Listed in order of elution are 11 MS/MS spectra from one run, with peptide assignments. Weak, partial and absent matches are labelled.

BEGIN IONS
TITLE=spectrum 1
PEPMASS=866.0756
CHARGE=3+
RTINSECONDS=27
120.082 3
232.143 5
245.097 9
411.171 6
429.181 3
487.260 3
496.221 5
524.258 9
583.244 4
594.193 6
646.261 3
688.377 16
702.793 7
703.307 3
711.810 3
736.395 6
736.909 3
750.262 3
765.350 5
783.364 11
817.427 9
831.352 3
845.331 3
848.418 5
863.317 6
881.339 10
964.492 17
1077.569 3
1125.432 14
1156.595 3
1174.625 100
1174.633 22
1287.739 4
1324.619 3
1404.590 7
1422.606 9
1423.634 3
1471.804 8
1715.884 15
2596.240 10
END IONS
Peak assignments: [(232.143, "y2"), (688.377, "y7"), (817.427, "y8"), (964.492, "y9"), (1077.569, "y10"), (1174.625, "y11"), (1471.804, "y14"), (736.395, "y14^2"), (1715.884, "y16"), (594.193, "b6"), (881.339, "b9"), (1125.432, "b11"), (1422.606, "b14"), (1156.595, "y11-H2O"), (496.221, "b6-H3PO4"), (583.244, "b7-H3PO4"), (783.364, "b9-H3PO4"), (863.317, "b9-H2O"), (1324.619, "b14-H3PO4"), (1404.590, "b14-H2O"), (245.097, "int(PM[Oxidation])"), (429.181, "int(PM[Oxidation]PS)"), (487.260, "int(PIFE)"), (120.082, "imm F")]
ID: SGS[Phospho]PNASSLPM[Oxidation]PSIPIFEGSNVVGR
Estimated confidence: 0.65
Runners-up: S[Phospho]GSPNASSLPM[Oxidation]PSIPIFEGSNVVGR (confidence 0.25)

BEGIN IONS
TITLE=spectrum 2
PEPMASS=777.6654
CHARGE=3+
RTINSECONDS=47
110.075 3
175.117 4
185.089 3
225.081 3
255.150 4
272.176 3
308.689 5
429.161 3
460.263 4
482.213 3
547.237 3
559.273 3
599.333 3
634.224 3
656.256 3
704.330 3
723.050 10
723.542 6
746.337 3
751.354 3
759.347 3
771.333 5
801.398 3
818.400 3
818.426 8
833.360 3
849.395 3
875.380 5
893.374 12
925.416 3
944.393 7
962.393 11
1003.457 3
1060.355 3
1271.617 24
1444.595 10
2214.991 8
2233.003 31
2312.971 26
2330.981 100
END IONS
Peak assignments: [(175.117, "y1"), (460.263, "y3"), (308.689, "y4^2"), (818.426, "y6"), (559.273, "y9^2"), (1271.617, "y11"), (893.374, "b9"), (1060.355, "b10"), (656.256, "b13^2"), (599.333, "y4-NH3"), (801.398, "y6-NH3"), (1003.457, "y8-NH3"), (875.380, "b9-H2O"), (962.393, "b10-H3PO4"), (2330.981, "precursor")]
ID: ESSGGGFRDS[Phospho]PGPSDSDRWVR
Estimated confidence: 0.90

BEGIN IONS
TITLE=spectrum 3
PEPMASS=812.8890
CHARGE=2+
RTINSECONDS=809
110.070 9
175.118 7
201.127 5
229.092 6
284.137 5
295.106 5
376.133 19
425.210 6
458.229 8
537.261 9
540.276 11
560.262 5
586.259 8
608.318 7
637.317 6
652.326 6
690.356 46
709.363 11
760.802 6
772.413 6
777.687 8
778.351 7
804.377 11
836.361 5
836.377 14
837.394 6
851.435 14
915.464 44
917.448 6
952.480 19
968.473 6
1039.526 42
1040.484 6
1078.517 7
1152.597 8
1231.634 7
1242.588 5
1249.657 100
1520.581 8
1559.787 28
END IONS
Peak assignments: [(175.118, "y1"), (608.318, "y5"), (709.363, "y6"), (851.435, "y8"), (952.480, "y9"), (1039.526, "y10"), (1152.597, "y11"), (1249.657, "y12"), (229.092, "b2"), (376.133, "b3"), (586.259, "b5"), (1231.634, "y12-H2O"), (804.377, "precursor-NH3^2")]
ID: NNM[Oxidation]PLSTAATANFTR
Estimated confidence: 0.99

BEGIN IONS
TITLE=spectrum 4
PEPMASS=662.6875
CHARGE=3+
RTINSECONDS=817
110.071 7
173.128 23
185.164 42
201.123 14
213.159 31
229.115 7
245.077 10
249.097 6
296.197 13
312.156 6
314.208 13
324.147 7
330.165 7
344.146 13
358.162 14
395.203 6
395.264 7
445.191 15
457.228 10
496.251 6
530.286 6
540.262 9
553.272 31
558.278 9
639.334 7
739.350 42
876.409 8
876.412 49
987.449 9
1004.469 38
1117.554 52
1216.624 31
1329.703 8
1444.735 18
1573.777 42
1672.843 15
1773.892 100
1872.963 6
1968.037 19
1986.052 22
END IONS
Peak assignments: [(395.203, "y3"), (496.251, "y4"), (553.272, "y5"), (739.350, "y6"), (876.412, "y7"), (1004.469, "y8"), (1117.554, "y9"), (1216.624, "y10"), (1329.703, "y11"), (1444.735, "y12"), (1573.777, "y13"), (1672.843, "y14"), (1773.892, "y15"), (1872.963, "y16"), (213.159, "b2"), (314.208, "b3"), (987.449, "y8-NH3"), (296.197, "b3-H2O"), (395.264, "b4-H2O"), (639.334, "b6-H2O"), (185.164, "a2"), (1986.052, "precursor"), (173.128, "int(VT-CO)"), (201.123, "int(VT)"), (245.077, "int(ED)"), (312.156, "int(TVE-H2O)"), (324.147, "int(HW)"), (330.165, "int(TVE)"), (344.146, "int(VED)"), (358.162, "int(EDI)"), (445.191, "int(TVED)"), (457.228, "int(VEDI)"), (110.071, "imm H")]
ID: LVTVEDIVLQHWGTYGR
Estimated confidence: 0.99

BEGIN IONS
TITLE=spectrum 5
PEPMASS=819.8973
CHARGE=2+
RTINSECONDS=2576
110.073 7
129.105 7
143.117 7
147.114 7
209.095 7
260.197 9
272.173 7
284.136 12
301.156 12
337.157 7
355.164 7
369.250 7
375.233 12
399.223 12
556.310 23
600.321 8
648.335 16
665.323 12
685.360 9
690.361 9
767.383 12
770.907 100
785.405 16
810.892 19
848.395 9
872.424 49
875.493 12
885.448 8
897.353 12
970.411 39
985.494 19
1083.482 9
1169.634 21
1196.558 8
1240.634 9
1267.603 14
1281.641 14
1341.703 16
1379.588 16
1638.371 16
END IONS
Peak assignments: [(147.114, "y1"), (260.197, "y2"), (970.411, "y8"), (1083.482, "y9"), (1196.558, "y10"), (1267.603, "y11"), (301.156, "b3"), (556.310, "b6"), (1379.588, "b13"), (648.335, "y6-H3PO4"), (785.405, "y7-H3PO4"), (872.424, "y8-H3PO4"), (985.494, "y9-H3PO4"), (1169.634, "y11-H3PO4"), (1341.703, "y13-H3PO4"), (355.164, "b4-NH3"), (1281.641, "b13-H3PO4"), (770.907, "precursor-H3PO4^2"), (810.892, "precursor-H2O^2"), (369.250, "int(AALI)"), (110.073, "imm H")]
ID: AQTAALISHGS[Phospho]FDLK
Estimated confidence: 0.99

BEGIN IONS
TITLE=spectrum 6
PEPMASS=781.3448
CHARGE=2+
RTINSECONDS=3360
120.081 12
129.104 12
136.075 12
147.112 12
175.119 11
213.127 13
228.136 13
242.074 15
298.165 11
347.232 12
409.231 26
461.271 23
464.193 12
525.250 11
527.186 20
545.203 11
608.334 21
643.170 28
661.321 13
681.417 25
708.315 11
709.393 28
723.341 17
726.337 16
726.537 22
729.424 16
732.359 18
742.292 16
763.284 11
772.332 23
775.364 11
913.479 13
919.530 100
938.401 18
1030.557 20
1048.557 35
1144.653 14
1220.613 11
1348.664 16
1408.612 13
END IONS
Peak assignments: [(147.112, "y1"), (347.232, "y3"), (461.271, "y4"), (608.334, "y5"), (709.393, "y6"), (919.530, "y8"), (1048.557, "y9"), (1220.613, "y11"), (643.170, "b6"), (129.104, "y1-H2O"), (1030.557, "y9-H2O"), (732.359, "precursor-H3PO4^2"), (772.332, "precursor-H2O^2"), (120.081, "imm F")]
ID: SS[Phospho]SGDEPLTFNSLK
Estimated confidence: 0.40
Runners-up: S[Phospho]SSGDEPLTFNSLK (confidence 0.30); SSS[Phospho]GDEPLTFNSLK (confidence 0.30)

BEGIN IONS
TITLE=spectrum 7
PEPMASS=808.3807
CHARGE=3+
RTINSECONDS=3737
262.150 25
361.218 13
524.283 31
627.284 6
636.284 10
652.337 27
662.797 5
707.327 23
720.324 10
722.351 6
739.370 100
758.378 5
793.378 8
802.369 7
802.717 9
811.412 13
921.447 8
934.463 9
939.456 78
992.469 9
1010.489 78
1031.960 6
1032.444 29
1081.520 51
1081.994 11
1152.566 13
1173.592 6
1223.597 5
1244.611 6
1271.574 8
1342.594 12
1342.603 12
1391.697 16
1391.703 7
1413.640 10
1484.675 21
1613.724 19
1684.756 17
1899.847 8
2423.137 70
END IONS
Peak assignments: [(262.150, "y2"), (361.218, "y3"), (524.283, "y4"), (652.337, "y5"), (739.370, "y6"), (939.456, "y8"), (1010.489, "y9"), (1081.520, "y10"), (1152.566, "y11"), (1223.597, "y12"), (1391.697, "y14"), (1032.444, "b9"), (1271.574, "b12"), (636.284, "b12^2"), (1342.603, "b13"), (1413.640, "b14"), (707.327, "b14^2"), (1484.675, "b15"), (1613.724, "b16"), (1684.756, "b17"), (1899.847, "b19"), (1031.960, "b20^2"), (722.351, "y6-NH3"), (793.378, "y7-NH3"), (921.447, "y8-H2O"), (992.469, "y9-H2O"), (934.463, "b9-H3PO4"), (1173.592, "b12-H3PO4"), (627.284, "b12-H2O^2"), (1244.611, "b13-H3PO4"), (662.797, "b13-H2O^2"), (758.378, "b16-H3PO4^2"), (802.369, "precursor-H2O^3"), (802.717, "precursor-NH3^3"), (2423.137, "precursor")]
ID: LTSES[Phospho]PTHVPAAAAAEASQYVSR
Estimated confidence: 0.70
Runners-up: LTS[Phospho]ESPTHVPAAAAAEASQYVSR (confidence 0.15); LTSESPT[Phospho]HVPAAAAAEASQYVSR (confidence 0.05); LT[Phospho]SESPTHVPAAAAAEASQYVSR (confidence 0.05)

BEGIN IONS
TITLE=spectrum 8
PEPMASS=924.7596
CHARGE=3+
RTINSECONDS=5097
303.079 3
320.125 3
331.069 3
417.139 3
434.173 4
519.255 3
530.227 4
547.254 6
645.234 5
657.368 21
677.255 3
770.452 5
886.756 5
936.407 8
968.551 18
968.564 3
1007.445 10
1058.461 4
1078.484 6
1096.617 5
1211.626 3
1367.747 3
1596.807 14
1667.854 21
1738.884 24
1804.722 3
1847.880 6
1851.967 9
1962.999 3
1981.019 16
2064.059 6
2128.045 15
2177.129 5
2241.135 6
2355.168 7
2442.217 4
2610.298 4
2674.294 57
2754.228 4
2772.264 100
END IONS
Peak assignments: [(657.368, "y6"), (770.452, "y7"), (968.551, "y9"), (1096.617, "y10"), (1211.626, "y11"), (1367.747, "y12"), (1596.807, "y15"), (1667.854, "y16"), (1738.884, "y17"), (1851.967, "y18"), (1981.019, "y19"), (2128.045, "y20"), (2241.135, "y21"), (2355.168, "y22"), (2442.217, "y23"), (331.069, "b2"), (645.234, "b5"), (1804.722, "b16"), (1058.461, "b19^2"), (1962.999, "y19-H2O"), (2064.059, "y20-CH4SO"), (2177.129, "y21-CH4SO"), (320.125, "b3-H3PO4"), (434.173, "b4-H3PO4"), (547.254, "b5-H3PO4"), (936.407, "b8-H3PO4"), (1007.445, "b9-H3PO4"), (1078.484, "b10-H3PO4"), (303.079, "a2"), (2772.264, "precursor")]
ID: S[Phospho]YSNLM[Oxidation]ELAAGGDRDQPTLPSLGQR
Estimated confidence: 0.95
Runners-up: SYS[Phospho]NLM[Oxidation]ELAAGGDRDQPTLPSLGQR (confidence 0.05)

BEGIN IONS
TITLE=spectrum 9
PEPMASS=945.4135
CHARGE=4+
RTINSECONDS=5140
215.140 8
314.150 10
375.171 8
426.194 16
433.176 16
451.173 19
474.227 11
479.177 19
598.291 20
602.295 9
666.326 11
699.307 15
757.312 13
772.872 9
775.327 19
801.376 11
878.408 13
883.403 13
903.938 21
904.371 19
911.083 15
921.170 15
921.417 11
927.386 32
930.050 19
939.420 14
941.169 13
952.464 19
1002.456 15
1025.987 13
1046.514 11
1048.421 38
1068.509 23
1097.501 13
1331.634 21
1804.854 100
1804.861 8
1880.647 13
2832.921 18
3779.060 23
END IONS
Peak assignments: [(598.291, "y4"), (1097.501, "y8"), (1331.634, "y10"), (666.326, "y10^2"), (772.872, "y13^2"), (1804.854, "y15"), (602.295, "y15^3"), (952.464, "y16^2"), (1025.987, "y17^2"), (911.083, "y23^3"), (479.177, "b4"), (775.327, "b8"), (904.371, "b9"), (1048.421, "b11"), (757.312, "b8-H2O"), (941.169, "precursor-NH3^4")]
ID: ESDFPAGAEGSPFS[Phospho]PTAM[Oxidation]VPYGGVPHHQFSPYYR
Estimated confidence: 0.60
Runners-up: ESDFPAGAEGS[Phospho]PFSPTAM[Oxidation]VPYGGVPHHQFSPYYR (confidence 0.25); something unlisted (confidence 0.15)

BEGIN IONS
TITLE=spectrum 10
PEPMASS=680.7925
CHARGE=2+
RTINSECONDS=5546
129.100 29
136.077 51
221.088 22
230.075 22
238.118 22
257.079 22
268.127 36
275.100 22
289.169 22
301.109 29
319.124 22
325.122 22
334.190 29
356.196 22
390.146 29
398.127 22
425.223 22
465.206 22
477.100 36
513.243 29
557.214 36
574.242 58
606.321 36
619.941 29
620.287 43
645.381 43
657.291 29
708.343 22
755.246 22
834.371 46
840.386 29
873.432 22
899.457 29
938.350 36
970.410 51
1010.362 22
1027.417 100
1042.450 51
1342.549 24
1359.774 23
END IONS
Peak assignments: [(319.124, "y3"), (574.242, "y6"), (755.246, "y7"), (1027.417, "y10"), (221.088, "b2"), (606.321, "b6"), (1042.450, "b10"), (301.109, "y3-H2O"), (557.214, "y6-NH3"), (657.291, "y7-H3PO4"), (1010.362, "y10-NH3"), (873.432, "b9-H3PO4"), (136.077, "imm Y")]
ID: YGIGSKT[Phospho]PSANDA
Estimated confidence: 0.65
Runners-up: YGIGS[Phospho]KTPSANDA (confidence 0.30)

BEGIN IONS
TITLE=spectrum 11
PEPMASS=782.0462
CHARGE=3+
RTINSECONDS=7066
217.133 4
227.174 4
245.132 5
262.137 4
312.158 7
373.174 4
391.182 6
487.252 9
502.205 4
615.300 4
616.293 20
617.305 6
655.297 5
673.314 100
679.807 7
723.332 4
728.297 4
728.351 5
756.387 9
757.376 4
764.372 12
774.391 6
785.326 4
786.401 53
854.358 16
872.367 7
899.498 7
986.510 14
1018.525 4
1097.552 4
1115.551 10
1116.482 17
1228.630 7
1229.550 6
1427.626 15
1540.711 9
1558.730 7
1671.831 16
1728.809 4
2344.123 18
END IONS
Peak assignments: [(262.137, "y2"), (391.182, "y3"), (616.293, "y5"), (673.314, "y6"), (786.401, "y7"), (899.498, "y8"), (986.510, "y9"), (1115.551, "y10"), (1228.630, "y11"), (785.326, "b6"), (872.367, "b7"), (1116.482, "b9"), (1229.550, "b10"), (615.300, "b10^2"), (679.807, "b11^2"), (723.332, "b12^2"), (1558.730, "b13"), (1671.831, "b14"), (1728.809, "b15"), (373.174, "y3-H2O"), (502.205, "y4-NH3"), (655.297, "y6-H2O"), (1097.552, "y10-H2O"), (774.391, "b7-H3PO4"), (854.358, "b7-H2O"), (1018.525, "b9-H3PO4"), (1427.626, "b12-H2O"), (1540.711, "b13-H2O"), (2344.123, "precursor"), (227.174, "int(LL)"), (487.252, "int(PFIE)")]
ID: IRS[Phospho]YQGSPFIESLLGPQEDK
Estimated confidence: 0.70
Runners-up: IRSY[Phospho]QGSPFIESLLGPQEDK (confidence 0.20); IRSYQGS[Phospho]PFIESLLGPQEDK (confidence 0.10)

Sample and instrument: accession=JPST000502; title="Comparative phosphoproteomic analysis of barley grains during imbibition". The sample: organism: Hordeum vulgare; strain: Golden Promise; material: embryo; extract: phosphopeptide enrichment (HAMMOC, titania). The protease used was trypsin. The instrument in this experiment was TripleTOF 5600.